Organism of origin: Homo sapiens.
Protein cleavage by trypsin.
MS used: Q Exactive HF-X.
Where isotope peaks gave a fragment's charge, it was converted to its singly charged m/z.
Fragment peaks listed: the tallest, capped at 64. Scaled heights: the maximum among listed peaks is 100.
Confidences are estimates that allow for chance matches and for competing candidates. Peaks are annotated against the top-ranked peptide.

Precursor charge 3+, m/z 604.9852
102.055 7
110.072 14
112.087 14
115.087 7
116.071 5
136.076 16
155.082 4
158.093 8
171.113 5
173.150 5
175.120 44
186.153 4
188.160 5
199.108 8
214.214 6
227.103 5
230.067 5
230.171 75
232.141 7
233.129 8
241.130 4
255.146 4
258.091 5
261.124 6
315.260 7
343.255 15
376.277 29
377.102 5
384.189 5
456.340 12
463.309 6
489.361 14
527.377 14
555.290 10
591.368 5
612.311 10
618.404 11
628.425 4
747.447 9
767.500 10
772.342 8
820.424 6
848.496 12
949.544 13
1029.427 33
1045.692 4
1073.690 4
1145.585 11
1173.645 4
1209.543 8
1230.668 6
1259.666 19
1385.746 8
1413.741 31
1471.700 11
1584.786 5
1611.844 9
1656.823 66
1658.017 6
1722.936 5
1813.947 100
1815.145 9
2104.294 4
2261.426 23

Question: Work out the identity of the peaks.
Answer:
  102.055 E immonium
  112.087 R-NH3 immonium
  158.093 y1-NH3
  175.120 y1
  230.171 tag ion
  315.260 a1
  343.255 b1
  384.189 y3-NH3
  456.340 b2
  527.377 b3
  555.290 y5
  612.311 y6
  628.425 b4
  767.500 b5-NH3
  772.342 y7
  1029.427 y9

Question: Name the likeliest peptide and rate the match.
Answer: [+229.1629]-LLATRPC[+57.0215]C[+57.0215]GPGPER (confident)

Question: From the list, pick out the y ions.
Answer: y1, y5, y6, y7 and y9.

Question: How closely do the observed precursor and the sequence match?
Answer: The expected m/z is 604.9852, making the error 0.0 ppm.